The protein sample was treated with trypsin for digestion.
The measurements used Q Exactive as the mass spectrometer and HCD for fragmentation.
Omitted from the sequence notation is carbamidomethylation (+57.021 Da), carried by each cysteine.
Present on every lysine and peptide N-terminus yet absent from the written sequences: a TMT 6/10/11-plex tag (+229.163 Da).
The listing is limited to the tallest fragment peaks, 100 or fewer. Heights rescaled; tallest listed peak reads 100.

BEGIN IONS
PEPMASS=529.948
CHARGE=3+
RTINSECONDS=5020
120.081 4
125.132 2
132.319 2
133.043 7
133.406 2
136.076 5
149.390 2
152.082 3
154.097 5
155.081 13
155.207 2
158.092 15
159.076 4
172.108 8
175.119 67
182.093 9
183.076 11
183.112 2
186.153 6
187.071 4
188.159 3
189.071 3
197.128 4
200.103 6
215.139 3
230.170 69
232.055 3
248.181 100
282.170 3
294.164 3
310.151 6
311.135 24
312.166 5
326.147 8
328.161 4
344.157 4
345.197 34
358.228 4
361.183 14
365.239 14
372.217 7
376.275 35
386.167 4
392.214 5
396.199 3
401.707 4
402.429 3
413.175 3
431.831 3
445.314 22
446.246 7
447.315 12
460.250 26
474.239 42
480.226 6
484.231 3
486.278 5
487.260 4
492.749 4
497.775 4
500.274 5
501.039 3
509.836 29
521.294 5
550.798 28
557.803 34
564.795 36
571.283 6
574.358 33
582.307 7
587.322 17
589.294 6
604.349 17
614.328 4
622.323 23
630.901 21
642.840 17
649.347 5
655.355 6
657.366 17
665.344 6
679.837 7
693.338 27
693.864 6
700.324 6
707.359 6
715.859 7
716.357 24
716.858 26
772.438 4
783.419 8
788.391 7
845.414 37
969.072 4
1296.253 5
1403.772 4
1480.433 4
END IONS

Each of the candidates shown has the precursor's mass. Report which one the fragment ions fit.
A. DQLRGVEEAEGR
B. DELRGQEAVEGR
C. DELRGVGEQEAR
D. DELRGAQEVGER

It's D: DELRGAQEVGER.

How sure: 99%
Fragment assignments: 158.09: y1-17 | 175.12: y1 | 230.17: tag ion | 344.16: y3-17 | 345.20: b1 | 361.18: y3 | 372.22: b4(2+) | 386.17: int. GAQE | 392.21: b5-17(2+) | 446.25: a2 | 460.25: y4 | 474.24: b2 | 492.75: y9-17(2+) | 500.27: b7(2+) | 557.80: y10(2+) | 564.80: b8(2+) | 571.28: y5-18 | 587.32: b3 | 589.29: y5 | 614.33: b9(2+) | 622.32: y11(2+) | 642.84: b10(2+) | 700.32: y6-17 | 707.36: b11(2+) | 783.42: b5-17 | 788.39: y7 | 845.41: y8